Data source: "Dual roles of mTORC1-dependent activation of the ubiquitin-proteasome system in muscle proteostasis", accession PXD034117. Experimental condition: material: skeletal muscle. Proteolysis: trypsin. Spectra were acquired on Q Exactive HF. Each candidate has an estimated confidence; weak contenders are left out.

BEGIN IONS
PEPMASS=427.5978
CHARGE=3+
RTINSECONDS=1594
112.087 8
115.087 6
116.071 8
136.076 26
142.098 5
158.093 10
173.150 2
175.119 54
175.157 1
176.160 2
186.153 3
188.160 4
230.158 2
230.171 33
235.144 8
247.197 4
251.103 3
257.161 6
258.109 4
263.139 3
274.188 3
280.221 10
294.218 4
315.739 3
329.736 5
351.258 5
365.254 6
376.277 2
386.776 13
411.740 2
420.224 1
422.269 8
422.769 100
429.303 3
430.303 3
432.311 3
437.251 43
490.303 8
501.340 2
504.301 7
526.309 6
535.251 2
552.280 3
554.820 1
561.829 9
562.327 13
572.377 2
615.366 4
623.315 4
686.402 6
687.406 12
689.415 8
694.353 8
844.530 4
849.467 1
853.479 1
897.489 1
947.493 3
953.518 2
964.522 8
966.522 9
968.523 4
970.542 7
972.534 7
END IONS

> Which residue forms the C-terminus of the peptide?
Residue: arginine (R).

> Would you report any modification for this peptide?
Yes, the peptide bears a TMT 6/10/11-plex tag on the N-terminus and a TMT 6/10/11-plex tag on K1.

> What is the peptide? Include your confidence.
(+229.16)-K(+229.16)AADYVR, firm, 99%

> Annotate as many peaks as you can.
112.09 = Imm-R-NH3 | 136.08 = Imm-Y | 158.09 = y1-NH3 | 175.12 = y1 | 230.17 = tag ion | 235.14 = int. YV-CO | 257.16 = y2-NH3 | 258.11 = int. AAD | 263.14 = int. YV | 274.19 = y2 | 294.22 = b1^2+ | 329.74 = b2^2+ | 365.25 = b3^2+ | 420.22 = y3-NH3 | 422.77 = b4^2+ | 437.25 = y3 | 504.30 = b5^2+ | 535.25 = y4-NH3 | 552.28 = y4 | 623.32 = y5 | 694.35 = y6 | 844.53 = b4